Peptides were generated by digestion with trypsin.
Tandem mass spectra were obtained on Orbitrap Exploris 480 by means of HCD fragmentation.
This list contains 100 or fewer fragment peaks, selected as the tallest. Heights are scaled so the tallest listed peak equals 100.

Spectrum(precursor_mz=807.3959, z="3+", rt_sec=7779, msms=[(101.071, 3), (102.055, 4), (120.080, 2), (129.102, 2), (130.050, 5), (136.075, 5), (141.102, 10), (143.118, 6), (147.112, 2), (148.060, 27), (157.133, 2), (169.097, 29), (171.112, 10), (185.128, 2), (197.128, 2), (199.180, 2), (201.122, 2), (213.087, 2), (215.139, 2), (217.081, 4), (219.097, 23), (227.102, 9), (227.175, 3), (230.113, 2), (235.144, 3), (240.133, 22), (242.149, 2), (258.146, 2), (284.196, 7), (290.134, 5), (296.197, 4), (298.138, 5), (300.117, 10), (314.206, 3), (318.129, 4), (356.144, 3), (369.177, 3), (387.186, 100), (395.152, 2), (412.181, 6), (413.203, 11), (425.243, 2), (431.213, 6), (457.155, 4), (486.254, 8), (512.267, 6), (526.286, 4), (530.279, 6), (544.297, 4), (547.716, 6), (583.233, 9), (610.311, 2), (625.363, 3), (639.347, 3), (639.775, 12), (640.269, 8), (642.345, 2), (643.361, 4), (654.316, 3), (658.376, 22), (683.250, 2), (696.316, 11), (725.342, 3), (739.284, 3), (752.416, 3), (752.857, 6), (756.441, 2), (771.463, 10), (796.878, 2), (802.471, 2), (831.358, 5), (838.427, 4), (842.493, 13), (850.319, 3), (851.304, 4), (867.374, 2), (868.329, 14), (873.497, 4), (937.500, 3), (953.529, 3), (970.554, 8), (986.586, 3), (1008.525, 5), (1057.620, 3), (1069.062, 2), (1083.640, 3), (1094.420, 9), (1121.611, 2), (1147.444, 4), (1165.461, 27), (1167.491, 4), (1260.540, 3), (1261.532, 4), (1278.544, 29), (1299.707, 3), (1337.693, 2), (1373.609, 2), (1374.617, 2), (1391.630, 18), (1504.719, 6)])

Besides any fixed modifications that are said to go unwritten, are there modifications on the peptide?
No, none.

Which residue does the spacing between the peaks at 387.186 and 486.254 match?
gap=99.068; residue=valine (V); residue mass=99.068

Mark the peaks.
| m/z | ion |
|---|---|
| 148.060 | y1 |
| 219.097 | y2 |
| 290.134 | y3 |
| 387.186 | y4 |
| 486.254 | y5 |
| 412.181 | b4 |
| 739.284 | b7 |
| 868.329 | b8 |
| 1094.420 | b10 |
| 1165.461 | b11 |
| 1278.544 | b12 |
| 1391.630 | b13 |
| 1504.719 | b14 |
| 130.050 | y1-H2O |
| 369.177 | y4-H2O |
| 395.152 | b4-NH3 |
| 850.319 | b8-H2O |
| 851.304 | b8-NH3 |
| 1147.444 | b11-H2O |
| 1260.540 | b12-H2O |
| 1373.609 | b13-H2O |
| 101.071 | a1 |
| 141.102 | internal PA-CO |
| 157.133 | internal AI-CO |
| 169.097 | internal PA |
| 185.128 | internal AI |
| 197.128 | internal VP |
| 199.180 | internal IL-CO |
| 201.122 | internal IS |
| 213.087 | internal PD |
| 215.139 | internal TL |
| 217.081 | internal SE |
| 227.102 | internal PE |
| 227.175 | internal IL |
| 240.133 | internal PAA |
| 296.197 | internal LIS-H2O |
| 298.138 | internal PEA |
| 300.117 | internal SET-H2O |
| 314.206 | internal LIS |
| 318.129 | internal SET |
| 356.144 | internal EPE |
| 431.213 | internal ISET |
| 457.155 | internal EPDD |
| 683.250 | internal PEPDDE |
| 102.055 | Imm-E |
| 1261.532 | b12-H2O 13C |
| 1374.617 | b13-H2O 13C |

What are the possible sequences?
1) QGPEPDDEPEAILISETLVPAAE, confident
Further peaks fit a co-eluting peptide: AVLPEELGQALSELQALPATLEK, charge 3, m/z 807.45; its peaks: y1 147.112, b2 171.112, b3 284.196, y6 658.376, b7 752.416, y7 771.463, y8 842.493, b9 937.500, y9 970.554, y10 1083.640, b11 1121.611, y12 1299.707, b13 1337.693